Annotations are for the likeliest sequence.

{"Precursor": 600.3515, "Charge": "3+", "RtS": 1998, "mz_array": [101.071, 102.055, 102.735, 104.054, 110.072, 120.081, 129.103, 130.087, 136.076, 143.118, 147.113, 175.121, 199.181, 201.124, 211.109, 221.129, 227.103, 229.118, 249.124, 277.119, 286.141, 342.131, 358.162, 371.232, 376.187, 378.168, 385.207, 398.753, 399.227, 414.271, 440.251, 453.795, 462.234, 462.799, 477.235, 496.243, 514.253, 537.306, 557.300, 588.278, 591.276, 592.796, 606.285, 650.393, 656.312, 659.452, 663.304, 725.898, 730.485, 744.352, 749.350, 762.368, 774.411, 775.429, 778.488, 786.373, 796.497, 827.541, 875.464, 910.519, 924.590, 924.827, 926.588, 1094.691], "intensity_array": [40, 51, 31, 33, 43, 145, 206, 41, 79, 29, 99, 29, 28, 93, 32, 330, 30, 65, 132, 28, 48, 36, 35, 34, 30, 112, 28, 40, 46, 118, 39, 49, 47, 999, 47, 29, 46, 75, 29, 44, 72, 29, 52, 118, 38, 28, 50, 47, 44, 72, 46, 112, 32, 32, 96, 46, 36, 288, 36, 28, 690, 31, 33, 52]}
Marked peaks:
- 147.113: y1
- 659.452: y6
- 730.485: y7
- 827.541: y8
- 414.271: y8++
- 924.590: y9
- 462.799: y9++
- 1094.691: y11
- 249.124: b2
- 378.168: b3
- 477.235: b4
- 606.285: b5
- 762.368: b7
- 875.464: b8
- 129.103: y1-H2O
- 130.087: y1-NH3
- 453.795: y9-H2O++
- 588.278: b5-H2O
- 744.352: b7-H2O
- 221.129: a2
- 201.124: internal-EV-CO
- 211.109: internal-EV-H2O
- 229.118: internal-EV
- 277.119: internal-FE
- 286.141: internal-EVG
- 358.162: internal-EVE
- 376.187: internal-FEV
- 385.207: internal-VEVG
- 399.227: internal-EVGI
- 440.251: internal-PASAL
- 537.306: internal-PPASAL
- 102.055: imm E
- 120.081: imm F
Suggested sequence: TFEVEVGIPPASALIKK
Confidence in the match: confident
Theoretical neutral mass: 1798.0240 Da
Precursor mass error: +4.8 ppm
Share of listed intensity explained: 76%
Cleavages seen: 11 of 16
Protein match: Large ribosomal subunit protein uL11 (rpl11, P62445)
Taxon: Methanococcus maripaludis
Observed mass: 1798.033 Da
Order not fixed by the main ion series: T1-F2, S12-K16

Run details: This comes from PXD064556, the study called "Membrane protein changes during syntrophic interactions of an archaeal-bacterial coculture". Species in the dataset: Nitratidesulfovibrio vulgaris str. Hildenborough and Methanococcus maripaludis S2. The sample: treatment: monoculture; material: whole cells; medium: CCMA medium, anaerobic, 37 °C; time: stationary phase. The peptides come from proteins digested with trypsin. For these measurements the instrument was Orbitrap Exploris 480 and fragmentation was done by HCD.